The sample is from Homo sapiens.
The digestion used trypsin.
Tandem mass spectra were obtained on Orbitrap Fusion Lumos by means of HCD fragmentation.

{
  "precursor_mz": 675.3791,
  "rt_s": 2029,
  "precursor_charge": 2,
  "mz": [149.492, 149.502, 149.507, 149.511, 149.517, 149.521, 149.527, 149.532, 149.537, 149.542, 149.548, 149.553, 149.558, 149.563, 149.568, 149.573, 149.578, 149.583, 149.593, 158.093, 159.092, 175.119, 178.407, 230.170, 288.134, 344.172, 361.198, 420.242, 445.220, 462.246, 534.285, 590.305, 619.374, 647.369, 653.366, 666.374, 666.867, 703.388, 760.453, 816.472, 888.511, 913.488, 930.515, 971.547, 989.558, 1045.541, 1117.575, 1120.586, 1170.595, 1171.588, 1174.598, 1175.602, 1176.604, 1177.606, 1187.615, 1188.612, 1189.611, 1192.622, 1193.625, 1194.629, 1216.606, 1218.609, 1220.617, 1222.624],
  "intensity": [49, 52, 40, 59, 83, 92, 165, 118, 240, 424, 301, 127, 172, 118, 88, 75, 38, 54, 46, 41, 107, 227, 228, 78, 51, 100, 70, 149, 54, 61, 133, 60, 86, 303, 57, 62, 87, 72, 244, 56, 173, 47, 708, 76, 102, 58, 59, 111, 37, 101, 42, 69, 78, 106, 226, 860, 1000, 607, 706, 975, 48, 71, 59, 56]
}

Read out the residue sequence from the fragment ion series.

Precursor m/z 675.3791 at 2+ works out to 1348.744 Da neutral mass.

The y ions, taken from the C-terminus, build up from water plus a proton (19.018):
y1 175.119: +156.101 = R
y2 361.198: +186.079 = W
y3 462.246: +101.048 = T
y4 590.305: +128.059 = Q
y5 703.388: +113.083 = L/I
y6 816.472: +113.084 = L/I
y7 930.515: +114.043 = N
From the end of the y ladder to the whole peptide (MH+): 419.24 = perhaps D, after taking off the terminal +304.21

The b ions, taken from the N-terminus, build up from a proton (1.007):
b1 420.242: +419.235 = perhaps D, after taking off the terminal +304.21
b2 534.285: +114.043 = N
b3 647.369: +113.084 = L/I
b4 760.453: +113.084 = L/I
b5 888.511: +128.058 = Q
b6 989.558: +101.047 = T
The gap from the last b ion to the whole peptide (MH+, less water) is 342.18, which corresponds to a gap that may be R + W (this step gives no order)

Sequence with mass gaps: [419.235 Da]NLLQTWR. I and L are not distinguished.

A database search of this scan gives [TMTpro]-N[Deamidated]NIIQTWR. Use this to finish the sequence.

419.235 Da is [TMTpro]-N[Deamidated], whose residues add up to 419.234.
Total: 1348.742 Da calculated, 1348.744 Da from the precursor.

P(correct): 0.99
Marked peaks: y1 at 175.119; y2 at 361.198; y3 at 462.246; y4 at 590.305; y5 at 703.388; y6 at 816.472; y7 at 930.515; b1 at 420.242; b2 at 534.285; b3 at 647.369; b4 at 760.453; b5 at 888.511; b6 at 989.558; y1-NH3 at 158.093; y2-NH3 at 344.172; y3-NH3 at 445.220; y7-NH3 at 913.488; b6-H2O at 971.547; a3 at 619.374; parent-H2O(2+) at 666.374; parent-NH3(2+) at 666.867; imm(W) at 159.092